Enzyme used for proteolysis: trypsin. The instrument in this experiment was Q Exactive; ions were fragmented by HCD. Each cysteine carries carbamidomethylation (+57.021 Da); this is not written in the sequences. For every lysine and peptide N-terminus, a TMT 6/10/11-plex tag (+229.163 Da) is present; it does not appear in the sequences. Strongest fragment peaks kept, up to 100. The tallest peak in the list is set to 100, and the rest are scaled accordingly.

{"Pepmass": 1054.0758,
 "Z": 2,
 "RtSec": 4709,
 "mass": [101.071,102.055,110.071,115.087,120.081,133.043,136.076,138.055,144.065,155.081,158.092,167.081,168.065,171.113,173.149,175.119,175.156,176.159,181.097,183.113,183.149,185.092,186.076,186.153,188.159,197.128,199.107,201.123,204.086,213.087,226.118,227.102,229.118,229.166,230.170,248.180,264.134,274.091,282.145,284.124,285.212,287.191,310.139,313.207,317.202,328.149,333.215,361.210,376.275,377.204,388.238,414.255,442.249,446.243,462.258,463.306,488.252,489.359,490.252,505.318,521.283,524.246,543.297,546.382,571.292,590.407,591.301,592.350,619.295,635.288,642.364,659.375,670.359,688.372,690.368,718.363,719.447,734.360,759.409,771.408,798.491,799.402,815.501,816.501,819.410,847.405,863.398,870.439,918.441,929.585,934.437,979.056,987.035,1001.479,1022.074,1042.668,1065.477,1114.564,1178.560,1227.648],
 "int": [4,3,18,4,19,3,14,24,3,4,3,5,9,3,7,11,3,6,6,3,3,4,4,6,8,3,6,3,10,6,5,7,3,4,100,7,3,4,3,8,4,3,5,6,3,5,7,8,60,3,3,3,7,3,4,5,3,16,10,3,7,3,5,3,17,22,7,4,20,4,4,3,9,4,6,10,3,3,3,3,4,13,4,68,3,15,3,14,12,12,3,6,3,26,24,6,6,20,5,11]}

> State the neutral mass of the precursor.
2106.137 Da, i.e. (m/z − 1.00728) × 2.

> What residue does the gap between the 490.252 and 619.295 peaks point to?
The peaks are 129.043 apart, matching glutamate (E) with residue mass 129.043.

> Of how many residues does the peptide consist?
14 amino acid residues.

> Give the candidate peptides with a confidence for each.
MEEVEAM[+15.9949]LLPETLK, 99%

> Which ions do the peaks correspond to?
102.055 Imm-E | 230.170 tag ion | 310.139 int(PET-H2O) | 328.149 int(PET) | 333.215 a1 | 361.210 b1 | 376.275 y1 | 462.258 a2 | 489.359 y2 | 490.252 b2 | 590.407 y3 | 591.301 a3 | 619.295 b3 | 690.368 a4 | 718.363 b4 | 719.447 y4 | 798.491 y5-H2O | 816.501 y5 | 819.410 a5 | 847.405 b5 | 918.441 b6 | 929.585 y6 | 1001.479 b7-CH4SO | 1022.074 parent-CH4SO²⁺ | 1042.668 y7 | 1065.477 b7 | 1114.564 b8-CH4SO | 1178.560 b8 | 1227.648 b9-CH4SO

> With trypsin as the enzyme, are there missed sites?
No, none.